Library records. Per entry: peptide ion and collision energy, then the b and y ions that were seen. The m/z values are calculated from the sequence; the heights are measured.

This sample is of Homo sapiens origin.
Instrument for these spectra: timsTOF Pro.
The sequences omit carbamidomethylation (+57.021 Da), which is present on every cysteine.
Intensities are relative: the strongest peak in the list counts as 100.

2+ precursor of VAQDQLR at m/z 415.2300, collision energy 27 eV
730.384; 100 "y6" | 659.347; 75 "y5" | 655.341; 36 "b6" | 531.289; 35 "y4" | 416.262; 54 "y3" |
288.203; 33 "y2"

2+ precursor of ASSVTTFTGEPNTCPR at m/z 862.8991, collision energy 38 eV
1380.621; 49 "y12" | 1279.574; 52 "y11" | 1178.526; 100 "y10" | 1031.458; 65 "y9" | 981.452; 21 "b10" |
930.410; 59 "y8" | 873.388; 42 "y7" | 744.346; 66 "y6" | 694.341; 24 "b7" | 533.250; 46 "y4" |
432.202; 52 "y3" | 345.177; 40 "b4"

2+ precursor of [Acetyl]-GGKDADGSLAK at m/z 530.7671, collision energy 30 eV
904.473; 100 "y9" | 776.378; 100 "y8" | 661.352; 20 "y7" | 590.314; 88 "y6" | 475.287; 88 "y5"

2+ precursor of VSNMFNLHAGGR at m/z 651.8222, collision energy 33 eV
1002.494; 97 "y9" | 871.453; 100 "y8" | 724.385; 54 "y7" | 693.302; 65 "b6" | 610.342; 44 "y6" |
497.258; 98 "y5" | 289.162; 79 "y3"

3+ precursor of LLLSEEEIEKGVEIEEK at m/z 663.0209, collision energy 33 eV
1647.796; 66 "y14" | 1302.679; 6 "y11" | 1060.552; 44 "y9" | 937.486; 56 "y16 2+" | 880.944; 100 "y15 2+" |
824.402; 96 "y14 2+" | 803.415; 41 "y7" | 780.886; 50 "y13 2+" | 735.390; 30 "b13 2+" | 716.364; 94 "y12 2+" |
651.843; 55 "y11 2+" | 647.325; 71 "y5" | 587.322; 51 "y10 2+" | 427.292; 57 "b4" | 227.175; 34 "b2"

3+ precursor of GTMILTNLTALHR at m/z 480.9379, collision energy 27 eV
1038.605; 52 "y9" | 925.521; 62 "y8" | 824.474; 17 "y7" | 731.376; 52 "b7" | 710.431; 72 "y6" |
617.333; 55 "b6" | 597.347; 100 "y5" | 496.299; 90 "y4" | 463.264; 70 "y8 2+" | 355.719; 72 "y6 2+"

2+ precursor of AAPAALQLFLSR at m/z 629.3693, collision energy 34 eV
1115.657; 30 "y10" | 1018.604; 61 "y9" | 947.567; 64 "y8" | 876.530; 100 "y7" | 763.446; 12 "y6" |
635.388; 38 "y5" | 522.303; 37 "y4"